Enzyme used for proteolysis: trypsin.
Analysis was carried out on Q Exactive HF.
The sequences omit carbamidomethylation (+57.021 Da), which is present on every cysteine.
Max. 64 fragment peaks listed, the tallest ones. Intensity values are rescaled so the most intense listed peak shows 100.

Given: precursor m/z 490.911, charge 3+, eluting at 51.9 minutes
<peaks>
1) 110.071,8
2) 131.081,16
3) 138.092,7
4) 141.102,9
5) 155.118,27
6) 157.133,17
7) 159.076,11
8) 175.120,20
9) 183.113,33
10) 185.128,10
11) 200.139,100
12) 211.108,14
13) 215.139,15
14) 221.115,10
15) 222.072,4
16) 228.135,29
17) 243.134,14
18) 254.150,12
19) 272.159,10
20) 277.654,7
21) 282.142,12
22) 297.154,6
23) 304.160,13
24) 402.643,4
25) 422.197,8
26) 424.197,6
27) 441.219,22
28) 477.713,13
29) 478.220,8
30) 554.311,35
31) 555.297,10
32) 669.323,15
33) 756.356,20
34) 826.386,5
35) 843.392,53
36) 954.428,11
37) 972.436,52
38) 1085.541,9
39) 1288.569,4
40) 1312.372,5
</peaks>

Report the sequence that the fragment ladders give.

The precursor at m/z 490.911 with charge 3+ has a neutral mass of 1469.711 Da.

In the y series, reading runs from the C-terminus and begins at water plus a proton (19.018):
y1 175.120: +156.102 = R
y2 304.160: +129.040 = E
y3 441.219: +137.059 = H
y4 554.311: +113.092 = L/I
y5 669.323: +115.012 = D
y6 756.356: +87.033 = S
y7 843.392: +87.036 = S
y8 972.436: +129.044 = E
Subtracting the last y ion from MH+: 498.28 = an unresolved gap

Reading, N- to C-terminus: [498.28]ESSDLHER (unresolved stretches are given as masses). Any L could be I.

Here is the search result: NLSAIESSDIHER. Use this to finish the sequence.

498.28 = NLSAI (calculated 498.280)
The whole peptide comes to 1469.711 Da, against 1469.711 measured.

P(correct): 99%
Ion assignments:
- 110.071: imm(H)
- 131.081: internal-SA-CO
- 157.133: internal-AI-CO
- 159.076: internal-SA
- 175.120: y1
- 185.128: internal-AI
- 200.139: a2
- 211.108: b2-NH3
- 215.139: internal-IE-CO
- 221.115: y3++
- 228.135: b2
- 243.134: internal-IE
- 254.150: internal-LSA-H2O
- 272.159: internal-LSA
- 277.654: y4++
- 297.154: b3-H2O
- 304.160: y2
- 422.197: y7++
- 424.197: y3-NH3
- 441.219: y3
- 477.713: y8-H2O++
- 554.311: y4
- 669.323: y5
- 756.356: y6
- 843.392: y7
- 954.428: y8-H2O
- 972.436: y8
- 1085.541: y9